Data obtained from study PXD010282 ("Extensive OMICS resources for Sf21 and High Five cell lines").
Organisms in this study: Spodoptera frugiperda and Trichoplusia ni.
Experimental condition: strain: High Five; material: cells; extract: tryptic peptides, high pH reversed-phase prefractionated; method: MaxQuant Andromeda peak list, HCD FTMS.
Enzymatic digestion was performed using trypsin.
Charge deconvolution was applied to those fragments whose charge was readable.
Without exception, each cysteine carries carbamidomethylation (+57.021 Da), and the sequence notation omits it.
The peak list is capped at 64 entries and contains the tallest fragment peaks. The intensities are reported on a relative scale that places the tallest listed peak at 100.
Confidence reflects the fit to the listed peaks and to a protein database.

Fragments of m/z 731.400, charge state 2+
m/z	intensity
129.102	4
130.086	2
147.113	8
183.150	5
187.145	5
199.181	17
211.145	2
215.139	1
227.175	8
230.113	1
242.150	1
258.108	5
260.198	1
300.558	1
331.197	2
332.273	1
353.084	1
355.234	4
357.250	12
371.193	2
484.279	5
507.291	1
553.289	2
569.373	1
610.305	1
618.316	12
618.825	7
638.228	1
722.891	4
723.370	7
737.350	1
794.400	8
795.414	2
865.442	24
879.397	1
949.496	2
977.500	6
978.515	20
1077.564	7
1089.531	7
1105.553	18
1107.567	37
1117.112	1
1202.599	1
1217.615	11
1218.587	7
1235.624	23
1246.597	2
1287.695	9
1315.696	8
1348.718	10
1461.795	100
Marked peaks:
1461.795 precursor
1107.567 y10
865.442 y8
1235.624 y11
978.515 y9
1105.553 b10
199.181 a2
357.250 y3
618.316 y11^2
1217.615 y11-18
1348.718 y12
1287.695 a12
794.400 y7
147.113 y1
1315.696 b12
227.175 b2
1077.564 a10
1218.587 y11-17
723.370 y6
977.500 b9
183.150 int PL-28
258.108 int QE
484.279 b4
722.891 precursor-17^2
355.234 b3
129.102 y1-18
371.193 int LQE
130.086 y1-17
211.145 int PL
949.496 a9
1202.599 b11
242.150 int LQ
230.113 int AAS
260.198 y2
Putative IDs:
* LLQELAASEQPLK, carrying a sodium ion in place of a proton (+21.982 Da) at an undetermined site - 0.90
Precursor neutral mass: 1460.785 Da